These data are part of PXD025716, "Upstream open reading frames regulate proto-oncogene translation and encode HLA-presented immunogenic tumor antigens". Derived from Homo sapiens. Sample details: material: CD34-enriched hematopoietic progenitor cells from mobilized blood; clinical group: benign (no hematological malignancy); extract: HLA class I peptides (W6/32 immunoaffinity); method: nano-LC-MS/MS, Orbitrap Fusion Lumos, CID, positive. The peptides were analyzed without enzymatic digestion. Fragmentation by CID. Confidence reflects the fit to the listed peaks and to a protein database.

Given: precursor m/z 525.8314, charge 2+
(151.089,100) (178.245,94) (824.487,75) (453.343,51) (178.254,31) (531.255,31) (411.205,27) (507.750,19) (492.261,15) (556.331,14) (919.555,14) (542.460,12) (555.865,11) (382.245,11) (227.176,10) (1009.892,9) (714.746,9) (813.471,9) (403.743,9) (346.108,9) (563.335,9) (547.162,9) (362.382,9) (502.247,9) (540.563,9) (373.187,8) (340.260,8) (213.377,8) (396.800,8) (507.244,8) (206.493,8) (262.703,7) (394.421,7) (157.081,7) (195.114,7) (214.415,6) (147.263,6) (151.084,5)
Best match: IIILESHII (about even, 50%); alternatively LLSEILHLL (about even, 45%)
Measured neutral mass: 1049.648 Da
Fragment annotation for the leading candidate: 227.18 b2; 340.26 b3; 382.25 y3; 403.74 b7²⁺; 453.34 b4; 824.49 y7; 919.56 b8